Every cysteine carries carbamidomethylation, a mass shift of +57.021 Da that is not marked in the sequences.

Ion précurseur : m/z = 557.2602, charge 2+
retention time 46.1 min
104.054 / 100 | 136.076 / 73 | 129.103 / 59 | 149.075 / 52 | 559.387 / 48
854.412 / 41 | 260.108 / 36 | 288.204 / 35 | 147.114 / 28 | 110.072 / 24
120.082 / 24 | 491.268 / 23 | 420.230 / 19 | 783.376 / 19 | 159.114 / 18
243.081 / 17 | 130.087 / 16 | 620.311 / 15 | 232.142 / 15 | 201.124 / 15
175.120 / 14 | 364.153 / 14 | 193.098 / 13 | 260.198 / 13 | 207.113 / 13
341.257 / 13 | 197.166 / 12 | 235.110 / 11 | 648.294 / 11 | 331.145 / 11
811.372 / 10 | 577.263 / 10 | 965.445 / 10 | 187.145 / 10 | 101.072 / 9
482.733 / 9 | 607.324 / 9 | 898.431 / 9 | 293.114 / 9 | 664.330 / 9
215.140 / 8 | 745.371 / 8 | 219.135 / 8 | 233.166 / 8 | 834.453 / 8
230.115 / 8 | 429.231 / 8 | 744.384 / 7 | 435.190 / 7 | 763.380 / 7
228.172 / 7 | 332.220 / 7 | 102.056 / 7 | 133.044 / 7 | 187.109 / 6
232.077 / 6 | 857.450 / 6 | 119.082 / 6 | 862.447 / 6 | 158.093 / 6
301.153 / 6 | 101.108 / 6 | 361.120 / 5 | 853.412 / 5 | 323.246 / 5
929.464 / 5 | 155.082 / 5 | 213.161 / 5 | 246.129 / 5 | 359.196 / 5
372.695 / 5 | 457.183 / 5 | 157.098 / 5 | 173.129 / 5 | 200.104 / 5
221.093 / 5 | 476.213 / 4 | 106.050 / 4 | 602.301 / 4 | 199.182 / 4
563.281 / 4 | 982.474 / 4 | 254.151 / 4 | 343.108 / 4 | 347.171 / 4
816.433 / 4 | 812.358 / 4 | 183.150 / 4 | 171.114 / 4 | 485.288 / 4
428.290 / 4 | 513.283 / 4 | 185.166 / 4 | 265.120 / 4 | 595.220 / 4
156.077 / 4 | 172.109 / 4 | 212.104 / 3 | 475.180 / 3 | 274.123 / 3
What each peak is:
147.114 y1 +K
260.198 y2 +L
420.230 y3 +C
491.268 y4 +A
620.311 y5 +E
783.376 y6 +Y
854.412 y7 +A
982.474 y8 +Q
260.108 b2 +MQ
331.145 b3 +A
129.103 y1-H2O
130.087 y1-NH3
602.301 y5-H2O
965.445 y8-NH3
482.733 y8-H2O++
243.081 b2-NH3
343.108 internal-EAC-H2O
361.120 internal-EAC
364.153 internal-AYE
435.190 internal-AYEA
101.072 Q immonium
101.108 K immonium
102.056 E immonium
104.054 M immonium
133.044 C(cam) immonium
136.076 Y immonium
Best match: MQAYEACLK
Match probability: 99%
Mods: only the fixed ones
Formula: C47H76N12O15S2
Theoretical neutral mass: 1112.4995 Da
Mass error: +5.7 ppm
Matched intensity: 46%
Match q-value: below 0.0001
Species: Candida albicans
Residues whose order the peaks leave open: none

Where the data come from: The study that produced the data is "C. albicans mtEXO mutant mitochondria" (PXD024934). The biological material was derived from Candida albicans. Experimental condition: material: isolated mitochondria; extract: FASP trypsin digest. The digestion used trypsin. Instrument and fragmentation method: LTQ Orbitrap Elite, HCD.